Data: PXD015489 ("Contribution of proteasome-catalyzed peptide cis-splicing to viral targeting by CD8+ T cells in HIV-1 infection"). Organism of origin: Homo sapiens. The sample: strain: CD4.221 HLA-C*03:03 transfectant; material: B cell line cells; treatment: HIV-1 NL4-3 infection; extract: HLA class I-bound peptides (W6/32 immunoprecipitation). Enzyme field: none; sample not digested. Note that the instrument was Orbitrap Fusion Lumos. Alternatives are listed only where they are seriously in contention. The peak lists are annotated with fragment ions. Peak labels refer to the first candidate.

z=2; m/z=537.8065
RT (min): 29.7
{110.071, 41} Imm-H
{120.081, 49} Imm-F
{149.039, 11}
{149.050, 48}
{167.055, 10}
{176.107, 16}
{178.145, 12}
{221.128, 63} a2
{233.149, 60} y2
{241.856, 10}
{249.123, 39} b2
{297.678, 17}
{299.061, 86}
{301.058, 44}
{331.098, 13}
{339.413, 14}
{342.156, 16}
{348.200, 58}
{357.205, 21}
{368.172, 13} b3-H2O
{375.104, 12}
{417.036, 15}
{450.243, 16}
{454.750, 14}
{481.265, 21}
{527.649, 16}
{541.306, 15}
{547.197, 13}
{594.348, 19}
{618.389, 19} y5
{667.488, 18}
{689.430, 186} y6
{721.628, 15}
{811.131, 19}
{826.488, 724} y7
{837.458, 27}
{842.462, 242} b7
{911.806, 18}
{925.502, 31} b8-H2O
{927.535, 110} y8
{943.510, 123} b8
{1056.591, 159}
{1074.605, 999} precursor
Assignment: FTHARTKTL (almost certain)
Source protein: Guanylate-binding protein 6 (GBP6, Q6ZN66)
Species: Homo sapiens
Measured neutral mass: 1073.598 Da
Stretches of unproven order: R5-K7